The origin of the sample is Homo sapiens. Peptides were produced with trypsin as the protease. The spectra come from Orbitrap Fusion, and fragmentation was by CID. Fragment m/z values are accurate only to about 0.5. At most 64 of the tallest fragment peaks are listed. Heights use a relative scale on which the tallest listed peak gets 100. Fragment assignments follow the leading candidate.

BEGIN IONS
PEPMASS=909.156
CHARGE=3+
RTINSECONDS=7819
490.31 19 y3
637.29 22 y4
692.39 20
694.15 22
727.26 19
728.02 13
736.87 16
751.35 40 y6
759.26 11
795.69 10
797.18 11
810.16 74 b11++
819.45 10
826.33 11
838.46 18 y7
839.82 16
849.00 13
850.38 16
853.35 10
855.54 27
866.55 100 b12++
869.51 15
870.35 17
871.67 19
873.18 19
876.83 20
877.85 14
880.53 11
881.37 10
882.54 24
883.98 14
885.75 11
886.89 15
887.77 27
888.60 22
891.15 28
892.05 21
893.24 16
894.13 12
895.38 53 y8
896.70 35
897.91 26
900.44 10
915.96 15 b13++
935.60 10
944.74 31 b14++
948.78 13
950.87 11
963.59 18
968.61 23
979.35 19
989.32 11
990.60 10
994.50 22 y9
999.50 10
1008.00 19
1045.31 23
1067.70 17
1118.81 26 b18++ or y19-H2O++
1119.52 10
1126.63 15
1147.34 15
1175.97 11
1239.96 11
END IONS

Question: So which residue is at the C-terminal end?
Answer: Lysine, written K.

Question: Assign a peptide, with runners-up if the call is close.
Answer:
- (tmt)-ELIC(cam)HNQFSLFLVGSGGFGGK(tmt), confident, 99%

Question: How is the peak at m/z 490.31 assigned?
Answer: The signal at m/z 490.31 is annotated y3: the last 3 residues (GGK), charge 1+.

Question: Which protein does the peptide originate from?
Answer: Peroxisomal multifunctional enzyme type 2 (HSD17B4, P51659), residues 452 to 472.

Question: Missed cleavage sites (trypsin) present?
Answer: Zero missed sites.

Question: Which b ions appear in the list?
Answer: b11, b12, b13 and b14.